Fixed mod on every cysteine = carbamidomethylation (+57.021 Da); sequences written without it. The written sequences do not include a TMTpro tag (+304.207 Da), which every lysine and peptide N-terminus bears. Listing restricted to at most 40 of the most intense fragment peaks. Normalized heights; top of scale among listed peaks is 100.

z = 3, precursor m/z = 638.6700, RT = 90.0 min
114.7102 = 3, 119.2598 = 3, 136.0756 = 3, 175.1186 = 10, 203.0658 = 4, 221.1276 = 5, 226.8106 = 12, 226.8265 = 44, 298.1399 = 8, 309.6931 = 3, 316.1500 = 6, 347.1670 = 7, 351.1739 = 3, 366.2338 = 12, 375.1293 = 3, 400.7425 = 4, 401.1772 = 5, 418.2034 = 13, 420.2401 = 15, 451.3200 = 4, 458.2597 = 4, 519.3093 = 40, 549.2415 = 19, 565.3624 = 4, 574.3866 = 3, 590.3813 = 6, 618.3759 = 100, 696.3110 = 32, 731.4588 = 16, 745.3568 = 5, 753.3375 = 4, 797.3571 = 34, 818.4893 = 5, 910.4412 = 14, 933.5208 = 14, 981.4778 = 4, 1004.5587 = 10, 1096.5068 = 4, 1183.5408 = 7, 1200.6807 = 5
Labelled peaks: 175.1186 is y1 | 347.1670 is y3 | 418.2034 is y4 | 549.2415 is y5 | 696.3110 is y6 | 797.3571 is y7 | 910.4412 is y8 | 981.4778 is y9 | 1096.5068 is y10 | 1183.5408 is y11 | 420.2401 is b1 | 519.3093 is b2 | 618.3759 is b3 | 731.4588 is b4 | 818.4893 is b5 | 933.5208 is b6 | 1004.5587 is b7 | 401.1772 is y4-NH3 | 1200.6807 is b9-H2O | 590.3813 is a3 | 203.0658 is SD internal | 298.1399 is ISD-H2O internal | 316.1500 is ISD internal | 375.1293 is MAGD internal
Best match: DVVISDALTFMAGDR (0.99)
PTMs: only the fixed ones | Chemical formula: C77[13C]7H137N19[15N]2O27S | Precursor mass error: -0.4 ppm | Intensity explained: 77% | Measured neutral mass: 1912.988 Da | Order taken from the database: G13-D14

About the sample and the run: Digest: trypsin. Mass spectrometer: Orbitrap Fusion Lumos.